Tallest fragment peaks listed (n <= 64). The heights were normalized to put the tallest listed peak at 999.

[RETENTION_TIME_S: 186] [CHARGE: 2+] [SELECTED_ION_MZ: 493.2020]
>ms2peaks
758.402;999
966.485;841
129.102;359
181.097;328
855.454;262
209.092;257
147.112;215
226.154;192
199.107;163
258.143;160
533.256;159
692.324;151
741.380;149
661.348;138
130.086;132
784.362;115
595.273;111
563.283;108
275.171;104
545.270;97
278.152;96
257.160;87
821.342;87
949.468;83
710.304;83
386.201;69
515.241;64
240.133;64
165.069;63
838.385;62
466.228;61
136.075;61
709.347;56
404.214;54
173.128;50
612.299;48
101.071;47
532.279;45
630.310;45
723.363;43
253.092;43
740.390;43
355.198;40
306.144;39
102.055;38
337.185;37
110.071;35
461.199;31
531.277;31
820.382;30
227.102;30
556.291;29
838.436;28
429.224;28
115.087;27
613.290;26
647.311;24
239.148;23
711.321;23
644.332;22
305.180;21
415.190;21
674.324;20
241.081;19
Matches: {"M(ox)QDTSEMK": 0.90}
Formula: C37H64N10O17S2; Calculated mass: 984.3892 Da; Share of listed intensity explained: 17%; Bond coverage: 4 of 7; Precursor neutral mass: 984.389 Da; Residues the ladder does not order: M1-Q2, T4-E6
Peaks accounted for:
- Q immonium, 101.07
- E immonium, 102.06
- y(1)-18, 129.10
- y(1)-17, 130.09
- y(1), 147.11
- y(2), 278.15
- precursor-64(2+), 461.20
- y(5), 595.27
- y(6), 710.30
- y(7)-17, 821.34

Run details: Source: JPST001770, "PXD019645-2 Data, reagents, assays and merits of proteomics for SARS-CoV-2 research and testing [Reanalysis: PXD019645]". Proteolysis was carried out with trypsin. The experiment used Orbitrap Fusion Lumos as its mass spectrometer.